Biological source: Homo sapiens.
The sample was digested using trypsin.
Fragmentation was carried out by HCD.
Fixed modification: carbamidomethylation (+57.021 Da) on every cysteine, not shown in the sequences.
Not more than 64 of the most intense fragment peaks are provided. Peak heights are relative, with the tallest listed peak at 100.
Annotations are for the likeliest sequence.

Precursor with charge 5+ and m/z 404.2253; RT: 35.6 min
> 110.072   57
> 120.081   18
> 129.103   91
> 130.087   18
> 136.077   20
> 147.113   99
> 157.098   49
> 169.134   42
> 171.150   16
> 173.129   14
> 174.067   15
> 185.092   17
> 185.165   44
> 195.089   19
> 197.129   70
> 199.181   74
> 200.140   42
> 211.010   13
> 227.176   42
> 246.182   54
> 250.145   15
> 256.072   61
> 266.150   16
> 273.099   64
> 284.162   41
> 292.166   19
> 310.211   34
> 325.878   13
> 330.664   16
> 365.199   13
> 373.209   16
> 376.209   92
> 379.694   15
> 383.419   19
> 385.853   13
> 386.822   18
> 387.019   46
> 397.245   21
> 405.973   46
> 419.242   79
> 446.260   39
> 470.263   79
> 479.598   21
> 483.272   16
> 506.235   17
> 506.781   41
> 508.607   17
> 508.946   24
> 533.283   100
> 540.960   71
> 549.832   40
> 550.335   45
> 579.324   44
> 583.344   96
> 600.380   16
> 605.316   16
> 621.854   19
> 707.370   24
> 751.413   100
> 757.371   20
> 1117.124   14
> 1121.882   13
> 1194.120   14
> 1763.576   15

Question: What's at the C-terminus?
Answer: Lysine (K).

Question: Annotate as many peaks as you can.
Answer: y1 147.113, y2 246.182, y4 446.260, y5²⁺ 292.166, y7 751.413, y7²⁺ 376.209, y11²⁺ 621.854, y13³⁺ 479.598, y14³⁺ 508.607, y15³⁺ 540.960, y18⁵⁺ 386.822, b2 185.092, b3 284.162, b4 397.245, y1-H2O 129.103, y1-NH3 130.087, b3-H2O 266.150, a2 157.098, int(PVL) 310.211, int(IPAH) 419.242, int(PAHAE) 506.235, Imm-H 110.072, y14³⁺ 13C 508.946

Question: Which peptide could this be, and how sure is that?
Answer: SPVLPSGHHLQIPAHAEVK - confident